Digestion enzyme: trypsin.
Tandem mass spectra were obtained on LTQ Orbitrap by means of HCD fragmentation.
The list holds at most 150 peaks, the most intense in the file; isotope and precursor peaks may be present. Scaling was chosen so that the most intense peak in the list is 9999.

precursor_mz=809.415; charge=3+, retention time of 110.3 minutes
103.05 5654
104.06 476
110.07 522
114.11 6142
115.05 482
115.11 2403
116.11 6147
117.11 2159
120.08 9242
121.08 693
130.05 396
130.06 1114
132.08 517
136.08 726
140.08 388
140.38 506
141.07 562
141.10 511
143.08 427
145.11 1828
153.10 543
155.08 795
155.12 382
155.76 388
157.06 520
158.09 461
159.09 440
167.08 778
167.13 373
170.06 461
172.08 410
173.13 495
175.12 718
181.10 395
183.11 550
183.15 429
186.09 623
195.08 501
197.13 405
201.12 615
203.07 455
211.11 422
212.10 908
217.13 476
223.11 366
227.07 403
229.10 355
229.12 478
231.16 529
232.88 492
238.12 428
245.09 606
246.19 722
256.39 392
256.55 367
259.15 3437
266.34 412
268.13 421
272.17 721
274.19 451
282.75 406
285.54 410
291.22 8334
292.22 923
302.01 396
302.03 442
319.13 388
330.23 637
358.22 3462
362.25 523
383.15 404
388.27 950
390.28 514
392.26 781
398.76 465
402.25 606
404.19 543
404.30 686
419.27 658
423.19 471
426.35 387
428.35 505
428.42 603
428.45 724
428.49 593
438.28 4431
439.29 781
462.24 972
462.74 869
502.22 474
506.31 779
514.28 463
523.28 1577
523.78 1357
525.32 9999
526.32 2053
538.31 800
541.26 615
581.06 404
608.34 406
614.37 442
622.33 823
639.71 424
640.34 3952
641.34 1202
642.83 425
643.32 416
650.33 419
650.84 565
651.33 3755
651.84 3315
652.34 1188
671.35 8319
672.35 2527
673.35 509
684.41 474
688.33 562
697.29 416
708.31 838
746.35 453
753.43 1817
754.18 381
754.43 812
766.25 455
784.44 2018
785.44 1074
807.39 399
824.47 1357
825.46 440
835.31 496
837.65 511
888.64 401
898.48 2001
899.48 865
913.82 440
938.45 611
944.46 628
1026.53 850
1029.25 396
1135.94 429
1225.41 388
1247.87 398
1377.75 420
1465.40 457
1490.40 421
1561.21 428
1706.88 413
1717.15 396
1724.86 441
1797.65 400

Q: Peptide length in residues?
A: The peptide has 20 residues.

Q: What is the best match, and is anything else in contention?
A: [+144.1021]-NVPTDINFANAVSDALDSFK[+144.1021] - 90%

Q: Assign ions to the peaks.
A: reporter ion at 114.11, reporter ion at 115.11, reporter ion at 116.11, reporter ion at 117.11, imm F at 120.08, imm F 13C at 121.08, intact tag at 145.11, internal AN-CO at 158.09, internal AN at 186.09, internal VP at 197.13, internal DI-CO at 201.12, internal SD at 203.07, internal DI at 229.12, a1 at 231.16, b1 at 259.15, y1-NH3 at 274.19, y1 at 291.22, y1 13C at 292.22, a2 at 330.23, b2 at 358.22, internal FANA at 404.19, y2 at 438.28, y2 13C at 439.29, y3 at 525.32, y3 13C at 526.32, b4-H2O at 538.31, internal PTDIN at 541.26, y4-H2O at 622.33, y4 at 640.34, y4 13C at 641.34, b5 at 671.35, b5 13C at 672.35, b5 13C2 at 673.35, internal PTDINF at 688.33, y5 at 753.43, y5 13C at 754.43, b6 at 784.44, b6 13C at 785.44, y6 at 824.47, b7 at 898.48, b7 13C at 899.48, y8 at 1026.53

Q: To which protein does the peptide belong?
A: Glycerophosphocholine cholinephosphodiesterase ENPP6 (ENPP6, Q6UWR7), residues 159 to 178.

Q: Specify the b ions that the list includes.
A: b1, b2, b5, b6 and b7.

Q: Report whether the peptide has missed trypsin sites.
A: It has none.

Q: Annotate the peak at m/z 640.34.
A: You are looking at y4 at m/z 640.34, which corresponds to the last 4 residues (DSFK), charge 1+.